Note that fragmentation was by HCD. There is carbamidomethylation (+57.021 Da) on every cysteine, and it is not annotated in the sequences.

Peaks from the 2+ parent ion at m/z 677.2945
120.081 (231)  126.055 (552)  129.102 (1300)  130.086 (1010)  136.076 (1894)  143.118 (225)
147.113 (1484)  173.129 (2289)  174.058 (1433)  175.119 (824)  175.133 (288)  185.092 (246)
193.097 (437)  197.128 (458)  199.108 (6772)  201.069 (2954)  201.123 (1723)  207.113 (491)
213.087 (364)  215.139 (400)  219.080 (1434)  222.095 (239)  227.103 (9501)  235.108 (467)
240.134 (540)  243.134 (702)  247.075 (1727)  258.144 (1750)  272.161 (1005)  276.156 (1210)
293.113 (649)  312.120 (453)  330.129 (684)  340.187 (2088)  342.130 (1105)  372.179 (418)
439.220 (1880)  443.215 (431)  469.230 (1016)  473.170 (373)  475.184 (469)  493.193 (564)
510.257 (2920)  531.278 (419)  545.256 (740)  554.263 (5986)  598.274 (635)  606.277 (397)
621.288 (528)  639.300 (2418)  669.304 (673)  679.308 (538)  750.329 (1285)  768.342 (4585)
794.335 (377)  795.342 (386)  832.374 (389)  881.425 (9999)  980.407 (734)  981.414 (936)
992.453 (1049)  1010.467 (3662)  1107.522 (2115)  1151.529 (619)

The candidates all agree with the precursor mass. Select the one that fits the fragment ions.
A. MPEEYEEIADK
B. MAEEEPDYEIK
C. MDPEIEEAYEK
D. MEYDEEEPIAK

The peptide is MDPEIEEAYEK (C). Totals of matched b and y ions: 1 for A, 2 for B, 12 for C and 1 for D.

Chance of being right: 0.99
Peak assignments: y1-H2O 129.102, y1-NH3 130.086, Y immonium 136.076, y1 147.113, int(DP-CO) 185.092, int(PE-CO) 199.108, int(AY-CO) 207.113, int(DP) 213.087, int(EI-CO) 215.139, a2 219.080, int(PE) 227.103, int(AY) 235.108, int(EI) 243.134, b2 247.075, y2-H2O 258.144, y2 276.156, int(YE) 293.113, int(EEA-H2O) 312.120, int(EEA) 330.129, int(PEI) 340.187, int(DPE) 342.130, int(EIE) 372.179, y3 439.220, int(IEEA) 443.215, int(PEIE) 469.230, b4 473.170, int(EEAY) 493.193, y4 510.257, y9-H2O 2+ 545.256, y9 2+ 554.263, int(PEIEE) 598.274, y5-H2O 621.288, y5 639.300, y6-H2O 750.329, y6 768.342, y7 881.425, y8-H2O 992.453, y8 1010.467, y9 1107.522